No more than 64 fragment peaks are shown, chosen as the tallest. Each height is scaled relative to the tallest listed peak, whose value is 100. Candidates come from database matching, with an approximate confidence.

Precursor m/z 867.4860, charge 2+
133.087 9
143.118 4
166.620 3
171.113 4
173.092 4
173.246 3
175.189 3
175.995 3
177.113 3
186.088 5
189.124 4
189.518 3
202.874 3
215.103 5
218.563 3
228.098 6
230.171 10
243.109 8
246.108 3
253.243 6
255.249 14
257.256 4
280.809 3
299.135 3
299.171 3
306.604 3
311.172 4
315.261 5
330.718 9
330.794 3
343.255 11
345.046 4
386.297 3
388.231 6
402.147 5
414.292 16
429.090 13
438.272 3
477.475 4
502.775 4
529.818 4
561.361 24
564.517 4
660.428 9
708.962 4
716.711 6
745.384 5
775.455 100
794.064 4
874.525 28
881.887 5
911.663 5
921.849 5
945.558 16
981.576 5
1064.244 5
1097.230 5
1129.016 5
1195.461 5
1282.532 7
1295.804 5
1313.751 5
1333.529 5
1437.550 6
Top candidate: (tmt)-LAFVDVATGSLGQGLG, probability 0.99
Modified residues: a TMT 6/10/11-plex tag on the N-terminus
Elemental formula: C75[13C]4H129N18[15N]O24
Monoisotopic mass: 1732.9562 Da
Intensity explained: 55%
Bonds covered: 8 of 15
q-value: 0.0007
Residues the ladder does not order: T8-G14, L15-G16
Peak assignments: y2-H2O (171.113) | int. AT (173.092) | int. GQ (186.088) | y2 (189.124) | int. VD (215.103) | int. TGS-H2O (228.098) | intact tag (230.171) | int. GQG (243.109) | int. TGS (246.108) | int. LGQ (299.171) | a1 (315.261) | b1 (343.255) | a2 (386.297) | b2 (414.292) | b3 (561.361) | b4 (660.428) | b5 (775.455) | b6 (874.525) | b7 (945.558)

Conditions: organism=Cyprinodon variegatus. Sample details: run type: fraction series; material: liver; sex: male; TMT mix: 5 ethinyl estradiol 100 ng/L pools and 5 solvent control (DMSO) pools; time: 7 days exposure. Protein cleavage by trypsin. Instrument used: LTQ Orbitrap Elite.